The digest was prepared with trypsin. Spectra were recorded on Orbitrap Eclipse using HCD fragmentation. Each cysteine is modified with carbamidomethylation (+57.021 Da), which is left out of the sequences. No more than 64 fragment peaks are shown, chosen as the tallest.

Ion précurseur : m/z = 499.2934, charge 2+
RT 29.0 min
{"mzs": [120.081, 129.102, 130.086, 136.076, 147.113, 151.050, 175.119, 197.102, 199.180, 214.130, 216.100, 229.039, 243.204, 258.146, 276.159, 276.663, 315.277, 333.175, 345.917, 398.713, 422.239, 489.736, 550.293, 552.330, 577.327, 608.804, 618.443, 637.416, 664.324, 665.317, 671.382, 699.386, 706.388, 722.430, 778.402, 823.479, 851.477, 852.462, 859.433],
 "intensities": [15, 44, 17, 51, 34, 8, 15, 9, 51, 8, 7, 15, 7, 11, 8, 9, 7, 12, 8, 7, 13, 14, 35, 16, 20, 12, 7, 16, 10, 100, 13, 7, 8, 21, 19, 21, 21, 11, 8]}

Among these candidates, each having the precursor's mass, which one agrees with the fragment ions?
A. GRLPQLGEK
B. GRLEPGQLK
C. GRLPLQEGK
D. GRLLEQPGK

A. Looking at matched b and y ions, we get 9 for A, 4 for B, 5 for C and 4 for D.

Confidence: 99%
Labelled peaks: 129.102 -> y1-18, 147.113 -> y1, 851.477 -> b8, 823.479 -> a8, 722.430 -> b7, 130.086 -> y1-17, 552.330 -> b5, 671.382 -> y6, 333.175 -> y3, 258.146 -> y2-18, 276.663 -> b5^2, 197.102 -> b2-17, 214.130 -> b2, 276.159 -> y2